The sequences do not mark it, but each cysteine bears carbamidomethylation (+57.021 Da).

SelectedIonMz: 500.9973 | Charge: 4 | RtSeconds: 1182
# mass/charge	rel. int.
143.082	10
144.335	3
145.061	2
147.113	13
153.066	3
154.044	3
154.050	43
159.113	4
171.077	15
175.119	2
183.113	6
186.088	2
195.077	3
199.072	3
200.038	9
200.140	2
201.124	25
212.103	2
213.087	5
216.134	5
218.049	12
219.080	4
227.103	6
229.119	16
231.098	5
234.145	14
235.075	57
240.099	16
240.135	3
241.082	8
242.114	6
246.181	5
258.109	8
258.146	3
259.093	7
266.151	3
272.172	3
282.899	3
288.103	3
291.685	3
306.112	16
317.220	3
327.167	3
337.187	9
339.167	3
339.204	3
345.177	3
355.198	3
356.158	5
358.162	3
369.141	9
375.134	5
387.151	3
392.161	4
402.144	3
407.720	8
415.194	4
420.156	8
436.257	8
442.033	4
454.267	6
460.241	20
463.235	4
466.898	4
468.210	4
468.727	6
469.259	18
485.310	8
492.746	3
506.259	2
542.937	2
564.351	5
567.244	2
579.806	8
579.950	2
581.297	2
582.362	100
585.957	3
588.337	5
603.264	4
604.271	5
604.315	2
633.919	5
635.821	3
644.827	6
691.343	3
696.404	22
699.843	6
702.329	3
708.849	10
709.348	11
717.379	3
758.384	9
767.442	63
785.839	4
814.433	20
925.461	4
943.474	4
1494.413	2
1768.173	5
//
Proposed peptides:
* VEEQVEESKEPEKPESK [99%]
Mods: none
Formula: C84H137N21O35
Calculated mass: 1999.9586 Da
Error: +0.7 ppm
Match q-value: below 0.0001
From protein: Cell division cycle and apoptosis regulator protein 1 (CCAR1, A0A671YM82)
Location: 724-740
Residues the ladder does not order: V1-E2, S8-K9, P14-E15
Peak identities: y1 147.11 | a2 201.12 | y2-18 216.13 | b2 229.12 | y2 234.15 | internal KEP-18 337.19 | y3-18 345.18 | internal KEP 355.20 | b3 358.16 | internal EEQ-18 369.14 | internal EEQ 387.15 | y7^2 407.72 | y4 460.24 | y8-18^2 463.24 | b4-18 468.21 | y10^2 579.81 | internal PEKPE 581.30 | y5 588.34 | y12-18^2 699.84 | y12^2 708.85 | y12^2+i 709.35 | y6 717.38 | y13^2 758.38 | y7 814.43 | y8-18 925.46 | y8 943.47
Apparently also in the isolation window: SM[+15.9949]ANPPAAVK, charge 2, m/z 501.26; its peaks: b2 235.08 | y2 246.18 | b3 306.11 | y3 317.22 | b4 420.16 | y5 485.31 | y6 582.36 | y7 696.40 | y8 767.44

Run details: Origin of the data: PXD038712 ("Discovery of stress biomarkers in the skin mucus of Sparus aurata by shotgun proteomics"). Organism: Sparus aurata. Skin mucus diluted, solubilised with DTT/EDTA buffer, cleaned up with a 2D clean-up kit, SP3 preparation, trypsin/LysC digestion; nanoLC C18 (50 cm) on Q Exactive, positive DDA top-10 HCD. Enzyme used for proteolysis: trypsin. What were the spectra measured on? Q Exactive.